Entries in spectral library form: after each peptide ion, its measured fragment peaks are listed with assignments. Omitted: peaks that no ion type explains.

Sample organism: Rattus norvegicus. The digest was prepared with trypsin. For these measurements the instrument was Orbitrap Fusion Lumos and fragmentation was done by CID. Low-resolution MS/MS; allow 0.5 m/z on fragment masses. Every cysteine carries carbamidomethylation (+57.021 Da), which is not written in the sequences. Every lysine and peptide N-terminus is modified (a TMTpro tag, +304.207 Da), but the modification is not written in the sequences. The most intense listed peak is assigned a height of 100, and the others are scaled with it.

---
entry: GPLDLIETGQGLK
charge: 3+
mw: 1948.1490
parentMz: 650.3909
Mz: [451.40, 452.42, 457.41, 521.91, 564.41, 565.44, 572.34, 591.92, 621.45, 622.35, 644.42, 687.46, 693.57, 741.02, 750.09, 800.54, 913.59, 914.57, 1042.64, 1043.66]
i: [94, 11, 14, 13, 23, 8, 16, 24, 29, 15, 10, 4, 100, 10, 77, 10, 14, 6, 12, 5]
ann: ["y1", "y1 13C", "b6(2+)", "b7(2+)", "y2", "y2 13C", "b3 or b8(2+)", "b9-H2O(2+)", "y3", "y3 13C", "parent-H2O(3+)", "b4", "b11(2+)", "b12-H2O(2+)", "b12(2+)", "b5", "b6", "b6 13C", "b7", "b7 13C"]
Certainty: high

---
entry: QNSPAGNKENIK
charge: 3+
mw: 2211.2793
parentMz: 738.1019
Mz: [451.31, 452.23, 547.29, 564.46, 634.46, 677.51, 678.57, 706.22, 768.08, 790.10, 807.50, 825.25, 833.82, 859.40, 881.73, 890.49, 973.60]
i: [54, 10, 12, 14, 30, 13, 26, 100, 36, 51, 14, 38, 16, 9, 67, 25, 13]
ann: ["y1", "y1 13C", "b2", "y2", "b3", "y6(2+)", "y3", "y7(2+)", "b9(2+)", "y9(2+)", "y4", "b10(2+) or y10-NH3(2+)", "y10(2+)", "b6", "b11(2+)", "y11(2+)", "b7"]
Certainty: high

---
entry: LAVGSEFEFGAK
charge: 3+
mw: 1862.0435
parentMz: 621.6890
Mz: [418.35, 419.39, 451.37, 452.34, 489.34, 504.89, 522.42, 523.39, 569.54, 579.43, 580.46, 588.50, 589.59, 643.03, 645.38, 671.54, 707.10, 726.48, 727.45, 732.53, 733.69, 861.54, 862.50, 1008.59, 1137.59, 1138.58]
i: [7, 2, 92, 14, 6, 25, 33, 6, 47, 49, 10, 12, 5, 30, 3, 86, 100, 18, 5, 4, 2, 18, 7, 6, 9, 4]
ann: ["b1", "b1 13C", "y1", "y1 13C", "b2", "b7(2+)", "y2", "y2 13C", "b8(2+)", "y3", "y3 13C", "b3", "b3 13C", "b9(2+)", "b4", "b10(2+)", "b11(2+)", "y4", "y4 13C", "b5", "b5 13C", "b6", "b6 13C", "b7", "b8", "b8 13C"]
Certainty: high

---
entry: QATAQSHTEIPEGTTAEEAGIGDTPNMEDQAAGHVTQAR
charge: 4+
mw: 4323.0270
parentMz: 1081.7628
Mz: [475.22, 514.81, 556.34, 574.29, 621.03, 629.98, 676.46, 677.45, 686.52, 711.40, 768.45, 769.41, 804.53, 813.09, 839.50, 863.55, 873.54, 891.51, 910.68, 949.53, 1006.15, 1034.68, 1038.63, 1039.60, 1070.23, 1129.20, 1134.63, 1153.55, 1157.77, 1214.26, 1258.68, 1282.68, 1283.67, 1300.37, 1350.92, 1371.75, 1372.80, 1468.46, 1477.43, 1534.00, 1598.35, 1624.77, 1625.74, 1643.87, 1725.77, 1726.85, 1897.87, 1898.97]
i: [6, 4, 5, 6, 24, 38, 5, 11, 55, 5, 12, 5, 10, 17, 9, 34, 5, 9, 12, 12, 5, 7, 11, 5, 4, 10, 4, 5, 13, 14, 4, 5, 4, 19, 8, 20, 9, 12, 100, 12, 7, 9, 6, 6, 6, 4, 4, 3]
ann: ["y4", "b7(2+)", "y5-H2O", "y5", "b9-H2O(2+)", "b9(2+)", "b4", "b10-H2O(2+)", "b10(2+)", "y6", "y7", "y7 13C", "b5", "y15(2+)", "y8", "y16(2+) or a6", "b6-H2O", "b6", "y9", "y18(2+)", "y19(2+)", "y20(2+)", "y10", "y10 13C", "y21(2+)", "b19(2+)", "y22(2+)", "y11", "b20(2+)", "b21(2+)", "b9", "y12", "y12 13C", "b23(2+)", "b24(2+)", "b10", "b10 13C", "y29-H2O(2+)", "y29(2+)", "y30(2+)", "y31(2+)", "y15", "y15 13C", "b29(2+)", "y16", "y16 13C", "y18", "y18 13C"]
Certainty: high